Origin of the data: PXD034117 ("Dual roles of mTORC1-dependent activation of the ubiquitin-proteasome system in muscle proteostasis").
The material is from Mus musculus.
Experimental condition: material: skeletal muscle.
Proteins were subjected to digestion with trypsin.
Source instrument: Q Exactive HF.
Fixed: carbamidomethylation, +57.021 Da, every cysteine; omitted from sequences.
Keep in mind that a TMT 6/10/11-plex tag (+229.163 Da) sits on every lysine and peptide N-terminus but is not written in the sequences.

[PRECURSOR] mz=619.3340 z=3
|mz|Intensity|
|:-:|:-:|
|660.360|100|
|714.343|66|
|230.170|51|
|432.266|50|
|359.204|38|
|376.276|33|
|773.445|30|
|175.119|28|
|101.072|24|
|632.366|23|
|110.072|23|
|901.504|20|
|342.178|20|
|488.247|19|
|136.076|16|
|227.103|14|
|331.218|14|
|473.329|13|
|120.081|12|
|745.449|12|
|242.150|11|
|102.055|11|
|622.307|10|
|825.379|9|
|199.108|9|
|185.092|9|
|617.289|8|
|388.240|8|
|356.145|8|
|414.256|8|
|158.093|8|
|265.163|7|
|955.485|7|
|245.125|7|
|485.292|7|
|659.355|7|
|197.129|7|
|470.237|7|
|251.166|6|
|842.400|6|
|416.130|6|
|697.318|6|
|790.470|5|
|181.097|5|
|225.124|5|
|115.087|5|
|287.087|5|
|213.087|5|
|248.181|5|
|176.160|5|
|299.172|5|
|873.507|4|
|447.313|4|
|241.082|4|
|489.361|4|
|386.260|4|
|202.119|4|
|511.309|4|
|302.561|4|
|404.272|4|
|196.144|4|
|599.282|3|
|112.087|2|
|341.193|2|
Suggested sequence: TTPMLQLQPEEPSR
Match confidence: 0.99
Mods: only the fixed ones | Monoisotopic mass: 1854.9712 Da | Mass error: +4.8 ppm | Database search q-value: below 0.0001 | Neutral mass: 1854.980 Da | Residues the ladder does not order: P3-M4, P12-S13
Ions assigned:
| m/z | ion |
|---|---|
| 101.072 | immonium Q |
| 102.055 | immonium E |
| 112.087 | immonium R-NH3 |
| 158.093 | y1-NH3+ |
| 175.119 | y1+ |
| 181.097 | int(TP-H2O) |
| 185.092 | int(PS) |
| 199.108 | int(TP) |
| 227.103 | int(PE) |
| 230.170 | cleaved tag |
| 242.150 | int(LQ) |
| 245.125 | y2-NH3+ |
| 331.218 | b1+ |
| 341.193 | y3-H2O+ |
| 342.178 | y3-NH3+ |
| 356.145 | int(PEE) |
| 359.204 | y3+ |
| 404.272 | a2+ |
| 414.256 | b2-H2O+ |
| 432.266 | b2+ |
| 470.237 | y4-H2O+ |
| 488.247 | y4+ |
| 511.309 | b3-H2O+ |
| 599.282 | y5-H2O+ |
| 617.289 | y5+ |
| 632.366 | a4+ |
| 660.360 | b4+ |
| 697.318 | y6-NH3+ |
| 714.343 | y6+ |
| 745.449 | a5+ |
| 773.445 | b5+ |
| 825.379 | y7-NH3+ |
| 842.400 | y7+ |
| 873.507 | a6+ |
| 901.504 | b6+ |
| 955.485 | y8+ |